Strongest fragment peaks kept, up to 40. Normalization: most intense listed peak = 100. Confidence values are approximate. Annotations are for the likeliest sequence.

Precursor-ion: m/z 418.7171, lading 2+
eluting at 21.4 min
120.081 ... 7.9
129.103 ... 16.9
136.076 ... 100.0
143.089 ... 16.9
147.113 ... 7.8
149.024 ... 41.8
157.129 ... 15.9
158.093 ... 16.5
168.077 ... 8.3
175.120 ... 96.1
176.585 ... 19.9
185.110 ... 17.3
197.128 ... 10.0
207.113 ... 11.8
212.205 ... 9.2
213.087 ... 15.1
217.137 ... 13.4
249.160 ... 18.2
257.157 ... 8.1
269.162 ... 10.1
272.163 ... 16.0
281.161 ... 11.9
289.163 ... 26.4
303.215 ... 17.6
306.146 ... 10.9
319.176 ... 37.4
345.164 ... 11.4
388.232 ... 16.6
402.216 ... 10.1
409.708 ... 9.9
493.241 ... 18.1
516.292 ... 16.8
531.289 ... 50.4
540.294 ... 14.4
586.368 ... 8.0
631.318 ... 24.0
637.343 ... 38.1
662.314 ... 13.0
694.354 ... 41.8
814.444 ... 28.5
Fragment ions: [(175.12, "y1 +R"), (289.16, "y3 +GG"), (531.29, "y5 +LE"), (694.35, "y6 +Y"), (306.15, "b3 +AAY"), (662.31, "b7"), (158.09, "y1-NH3"), (409.71, "precursor-H2O++"), (136.08, "Imm-Y")]
Best candidate: AAYLEGGR, very likely
PTMs: none
Calculated monoisotopic mass: 835.4188 Da
Error: +1.0 ppm
Explained intensity: 41%
Bonds covered: 4 of 7
Protein match: Branched-chain amino acid ABC transporter, ATP-binding protein (BruAb1_1769, Q57B97)
Species: Brucella abortus
Observed mass: 835.420 Da
Order not shown by the fragments: L4-E5

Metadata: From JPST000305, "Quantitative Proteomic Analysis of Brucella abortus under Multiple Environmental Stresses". Sample origin: Brucella abortus. Sample details: strain: 104-M; material: cells. Peptides were produced with trypsin as the protease. Instrument of acquisition: Q Exactive.